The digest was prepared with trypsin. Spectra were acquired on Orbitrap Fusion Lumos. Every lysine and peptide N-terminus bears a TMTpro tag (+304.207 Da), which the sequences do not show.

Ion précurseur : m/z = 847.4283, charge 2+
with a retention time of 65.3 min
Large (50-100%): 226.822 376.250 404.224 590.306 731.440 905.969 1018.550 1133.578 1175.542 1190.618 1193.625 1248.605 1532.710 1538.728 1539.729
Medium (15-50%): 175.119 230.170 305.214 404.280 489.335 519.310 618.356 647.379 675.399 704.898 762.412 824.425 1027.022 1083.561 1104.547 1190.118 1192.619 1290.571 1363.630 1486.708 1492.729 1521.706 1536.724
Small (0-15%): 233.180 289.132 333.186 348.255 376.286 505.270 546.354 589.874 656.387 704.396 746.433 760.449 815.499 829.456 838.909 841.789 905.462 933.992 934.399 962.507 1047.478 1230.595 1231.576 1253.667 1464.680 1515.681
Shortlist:
1. VDQLS(fo)NDVNAMR | 85%
2. anything else | 15%
Mass error: -0.3 ppm
Cleavages seen: 6 of 11
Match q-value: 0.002
Order taken from the database: S5-D7, V8-M11
Peak labels:
- y1, 175.119
- y2-NH3, 289.132
- cleaved tag, 305.214
- a1, 376.286
- b1, 404.280
- b2, 519.310
- y5, 590.306
- b4, 760.449
- precursor-NH3^2+, 838.909
- y8, 934.399
- y9, 1047.478
- b7, 1104.547
- y10, 1175.542
- y11, 1290.571